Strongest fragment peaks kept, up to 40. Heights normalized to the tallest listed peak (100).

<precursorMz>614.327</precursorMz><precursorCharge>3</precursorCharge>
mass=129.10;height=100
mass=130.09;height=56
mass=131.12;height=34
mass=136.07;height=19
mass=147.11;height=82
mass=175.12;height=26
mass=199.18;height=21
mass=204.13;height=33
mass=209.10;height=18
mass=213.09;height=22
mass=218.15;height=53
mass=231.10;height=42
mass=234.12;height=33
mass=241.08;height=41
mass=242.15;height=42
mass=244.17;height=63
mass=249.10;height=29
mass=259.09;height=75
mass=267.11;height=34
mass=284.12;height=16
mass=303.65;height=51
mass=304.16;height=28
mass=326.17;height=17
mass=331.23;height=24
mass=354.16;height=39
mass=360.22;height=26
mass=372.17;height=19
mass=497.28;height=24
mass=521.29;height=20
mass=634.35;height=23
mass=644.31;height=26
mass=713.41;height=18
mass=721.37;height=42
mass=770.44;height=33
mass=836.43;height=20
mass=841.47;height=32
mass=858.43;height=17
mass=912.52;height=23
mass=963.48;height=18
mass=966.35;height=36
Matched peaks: y1 (147.11), y2 (218.15), y3 (331.23), y7 (713.41), y8 (770.44), y9 (841.47), y10 (912.52), b2 (242.15), b7 (721.37), b8 (858.43), y1-18 (129.10), y1-17 (130.09), internal-PGE (284.12)
Interpretation: LQAHEAAHAAAGPGEVLAK
Assignment confidence: high
Elemental formula: C80H129N25O25; Theoretical neutral mass: 1839.9591 Da; Matched intensity: 39%; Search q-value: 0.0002; Species: Homo sapiens

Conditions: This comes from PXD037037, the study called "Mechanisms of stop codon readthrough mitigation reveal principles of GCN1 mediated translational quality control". Species listed for the study: Caenorhabditis elegans and Homo sapiens. The proteins were cleaved with trypsin. These are HCD spectra acquired on Q Exactive HF.